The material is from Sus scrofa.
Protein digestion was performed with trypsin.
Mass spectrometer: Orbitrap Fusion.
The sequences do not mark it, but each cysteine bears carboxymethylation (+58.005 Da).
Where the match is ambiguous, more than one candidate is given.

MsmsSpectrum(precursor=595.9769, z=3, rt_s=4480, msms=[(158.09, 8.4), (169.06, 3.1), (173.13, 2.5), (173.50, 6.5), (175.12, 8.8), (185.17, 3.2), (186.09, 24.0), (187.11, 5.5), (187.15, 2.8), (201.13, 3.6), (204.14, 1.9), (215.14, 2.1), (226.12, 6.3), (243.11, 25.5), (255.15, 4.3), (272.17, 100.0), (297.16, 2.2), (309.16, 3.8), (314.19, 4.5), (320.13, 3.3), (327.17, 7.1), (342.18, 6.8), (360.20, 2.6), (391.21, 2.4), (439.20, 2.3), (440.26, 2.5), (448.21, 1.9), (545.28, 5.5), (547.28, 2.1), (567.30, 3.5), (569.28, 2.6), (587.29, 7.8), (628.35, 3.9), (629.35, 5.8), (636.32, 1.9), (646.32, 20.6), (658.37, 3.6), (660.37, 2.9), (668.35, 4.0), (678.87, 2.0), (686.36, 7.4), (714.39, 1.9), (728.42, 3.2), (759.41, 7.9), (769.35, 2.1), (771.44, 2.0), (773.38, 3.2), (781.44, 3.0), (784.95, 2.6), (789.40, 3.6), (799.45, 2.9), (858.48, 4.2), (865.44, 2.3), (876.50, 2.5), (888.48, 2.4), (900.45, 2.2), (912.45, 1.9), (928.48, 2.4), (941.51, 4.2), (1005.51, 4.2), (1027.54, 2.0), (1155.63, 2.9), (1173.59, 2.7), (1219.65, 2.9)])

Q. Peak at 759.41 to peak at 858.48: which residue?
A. The spacing of 99.07 matches valine (V), whose residue mass is 99.07.

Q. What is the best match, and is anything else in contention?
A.
* NAGVPQTLM(ox)VITSADPR: almost certain, 99%

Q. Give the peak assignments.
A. 272.17: y2, 243.11: b3, 186.09: b2, 646.32: y6, 175.12: y1, 158.09: a2, 759.41: y7, 587.29: internal PQTLM(ox), 686.36: internal PQTLM(ox)V, 327.17: internal PQT, 342.18: b4, 226.12: internal PQ, 545.28: y5, 314.19: a4, 255.15: y2-NH3, 1005.51: y9, 858.48: y8, 941.51: y9-CH4SO, 668.35: b7, 309.16: internal PQT-H2O, 567.30: b6, 169.06: b2-NH3, 781.44: b8, 1219.65: y11, 360.20: internal LM(ox)V, 440.26: internal PQTL, 928.48: b9, 1027.54: b10

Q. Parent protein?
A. Collagen alpha-5(VI) chain (COL6A5, A0A8D1H7U8), residues 1097 to 1113; the same sequence is also encoded elsewhere (other genes: 12).

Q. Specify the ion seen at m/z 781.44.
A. The peak at m/z 781.44 comes from b8, that is, the first 8 residues (NAGVPQTL), charge 1+.

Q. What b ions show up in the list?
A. b2, b3, b4, b6, b7, b8, b9 and b10.

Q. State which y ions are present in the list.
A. y1, y2, y5, y6, y7, y8, y9 and y11.